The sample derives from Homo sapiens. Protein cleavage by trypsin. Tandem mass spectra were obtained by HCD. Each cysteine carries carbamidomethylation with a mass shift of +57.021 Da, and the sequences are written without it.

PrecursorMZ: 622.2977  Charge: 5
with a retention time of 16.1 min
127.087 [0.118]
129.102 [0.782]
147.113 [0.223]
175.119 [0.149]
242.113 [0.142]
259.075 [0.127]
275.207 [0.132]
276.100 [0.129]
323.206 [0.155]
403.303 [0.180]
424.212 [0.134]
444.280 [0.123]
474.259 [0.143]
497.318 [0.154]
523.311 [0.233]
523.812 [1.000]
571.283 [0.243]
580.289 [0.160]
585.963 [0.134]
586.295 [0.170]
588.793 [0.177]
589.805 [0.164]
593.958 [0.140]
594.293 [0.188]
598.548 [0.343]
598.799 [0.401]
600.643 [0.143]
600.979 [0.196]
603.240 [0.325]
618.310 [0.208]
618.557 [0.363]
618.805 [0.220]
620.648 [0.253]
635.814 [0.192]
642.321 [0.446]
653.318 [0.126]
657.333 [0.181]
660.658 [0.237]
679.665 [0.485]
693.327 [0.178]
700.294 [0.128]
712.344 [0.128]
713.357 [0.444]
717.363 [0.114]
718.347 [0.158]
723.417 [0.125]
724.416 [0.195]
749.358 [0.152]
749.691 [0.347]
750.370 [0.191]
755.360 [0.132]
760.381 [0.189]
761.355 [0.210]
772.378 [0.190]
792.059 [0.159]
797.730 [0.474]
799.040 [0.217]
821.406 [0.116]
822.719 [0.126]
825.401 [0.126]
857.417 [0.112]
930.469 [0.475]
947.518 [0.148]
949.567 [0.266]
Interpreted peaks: {"147.113": "y1 +K", "275.207": "y2 +K", "403.303": "y3 +K", "947.518": "y8", "474.259": "y8^2", "588.793": "y11^2 +GGD", "653.318": "y12^2 +E", "761.355": "y14^2 +SE", "825.401": "y15^2 +K", "930.469": "y17^2 +PL", "620.648": "y17^3", "712.344": "y19^3 +M(+15.99)Q", "755.360": "y20^3 +E", "799.040": "y21^3 +M", "822.719": "y22^3 +A", "571.283": "b6", "642.321": "b7 +A", "713.357": "b8 +A", "129.102": "y1-H2O", "127.087": "b3-H2O^2"}
Rank 1: AKAQDGAAMEM(+15.99)QPLKSEEGGDGDEKDKKK, likely; alternatively AKAQDGAAM(+15.99)EMQPLKSEEGGDGDEKDKKK, unlikely
Protein match: Plasma membrane calcium-transporting ATPase 1 (ATP2B1, P20020)
Protein positions: 323-351
Species: Homo sapiens
Precursor neutral mass: 3106.452 Da